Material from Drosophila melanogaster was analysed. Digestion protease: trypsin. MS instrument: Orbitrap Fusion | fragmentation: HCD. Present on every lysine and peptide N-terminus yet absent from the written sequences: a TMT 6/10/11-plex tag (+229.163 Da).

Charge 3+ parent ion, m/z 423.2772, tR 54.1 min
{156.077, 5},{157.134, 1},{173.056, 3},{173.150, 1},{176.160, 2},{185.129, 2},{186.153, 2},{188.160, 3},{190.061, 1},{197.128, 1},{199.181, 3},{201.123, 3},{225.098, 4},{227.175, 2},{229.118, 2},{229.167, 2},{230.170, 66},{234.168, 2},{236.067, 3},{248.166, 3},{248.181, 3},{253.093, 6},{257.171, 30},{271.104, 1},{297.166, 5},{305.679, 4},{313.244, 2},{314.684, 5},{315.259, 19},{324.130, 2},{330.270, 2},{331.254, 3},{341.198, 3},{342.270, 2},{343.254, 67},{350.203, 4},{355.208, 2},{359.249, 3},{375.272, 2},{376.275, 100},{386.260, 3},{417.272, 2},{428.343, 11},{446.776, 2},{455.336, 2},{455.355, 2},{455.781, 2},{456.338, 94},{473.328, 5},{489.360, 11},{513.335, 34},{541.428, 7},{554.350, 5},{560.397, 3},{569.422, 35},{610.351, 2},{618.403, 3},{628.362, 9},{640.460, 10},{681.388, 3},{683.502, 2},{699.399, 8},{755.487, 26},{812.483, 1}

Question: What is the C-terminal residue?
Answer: Lysine (K)

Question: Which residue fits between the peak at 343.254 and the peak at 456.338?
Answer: Gap of 113.084 observed, consistent with residue mass 113.084 for leucine or isoleucine (L/I).

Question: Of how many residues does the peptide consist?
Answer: Peptide length = 7 residues.

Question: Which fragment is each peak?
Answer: y1 376.28, y2 513.34, y2(2+) 257.17, y3 628.36, y3(2+) 314.68, y4 699.40, y4(2+) 350.20, y5 812.48, b1 343.25, b2 456.34, b3 569.42, b4 640.46, b5 755.49, b6(2+) 446.78, y1-NH3 359.25, y3-H2O 610.35, y3-H2O(2+) 305.68, y4-H2O 681.39, y4-H2O(2+) 341.20, a1 315.26, a2 428.34, a3 541.43, precursor-H2O(3+) 417.27, internal IA-CO 157.13, internal IA 185.13, internal LI-CO 199.18, internal DH-CO 225.10, internal LI 227.18, internal DH 253.09, internal ADH 324.13, cleaved tag 230.17

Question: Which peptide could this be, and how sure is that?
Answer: LLIADHK (0.99)

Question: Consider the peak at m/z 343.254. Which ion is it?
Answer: That's b1 at m/z 343.254, in other words the first residue (L), charge 1+.

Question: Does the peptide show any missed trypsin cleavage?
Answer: None.

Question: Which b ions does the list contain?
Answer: b1, b2, b3, b4, b5 and b6.